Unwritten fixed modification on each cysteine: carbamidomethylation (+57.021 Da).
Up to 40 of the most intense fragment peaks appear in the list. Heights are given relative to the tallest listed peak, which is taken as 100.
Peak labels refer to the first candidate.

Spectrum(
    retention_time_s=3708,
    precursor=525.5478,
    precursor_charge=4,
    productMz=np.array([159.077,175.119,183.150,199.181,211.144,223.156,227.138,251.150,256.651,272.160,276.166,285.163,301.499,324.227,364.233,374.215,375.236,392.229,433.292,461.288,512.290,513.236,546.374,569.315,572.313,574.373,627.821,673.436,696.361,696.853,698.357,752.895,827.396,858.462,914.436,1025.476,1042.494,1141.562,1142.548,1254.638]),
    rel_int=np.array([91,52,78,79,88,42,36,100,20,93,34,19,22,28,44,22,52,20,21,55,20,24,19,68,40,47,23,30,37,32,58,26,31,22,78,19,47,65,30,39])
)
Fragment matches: {"internal LH": 251.150, "b3": 272.160, "b2": 159.077, "internal LP": 211.144, "internal LP-CO": 183.150, "y8": 914.436, "y5": 569.315, "y10": 1141.562, "y6": 698.357, "internal PLLH": 461.288, "y1": 175.119, "y3": 375.236, "y9": 1042.494, "internal PLLHL": 574.373, "internal LLH": 364.233, "internal LH-CO": 223.156, "y15^3": 572.313, "y11": 1254.638, "y12^2": 696.361, "y2": 276.166, "y7": 827.396, "internal PLLHLV": 673.436, "internal LLP": 324.227, "y13^2": 752.895, "y9-NH3^2": 513.236, "y11^2": 627.821, "y4^2": 256.651, "y4": 512.290, "y5^2": 285.163, "y9-NH3": 1025.476}
Peptide matches: {"SALLPLLHLVQSEEGHVTR": "secure, 99%"}
Share of listed intensity explained: 83%
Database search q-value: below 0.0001

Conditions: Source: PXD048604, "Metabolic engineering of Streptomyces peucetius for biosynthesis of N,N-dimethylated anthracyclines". Sample from Streptomyces peucetius subsp. caesius. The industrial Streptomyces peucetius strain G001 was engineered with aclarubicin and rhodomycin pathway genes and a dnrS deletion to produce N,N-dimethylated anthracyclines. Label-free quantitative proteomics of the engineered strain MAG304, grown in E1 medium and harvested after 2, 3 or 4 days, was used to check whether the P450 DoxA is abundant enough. The protease used was trypsin. Acquired on Q Exactive HF with HCD.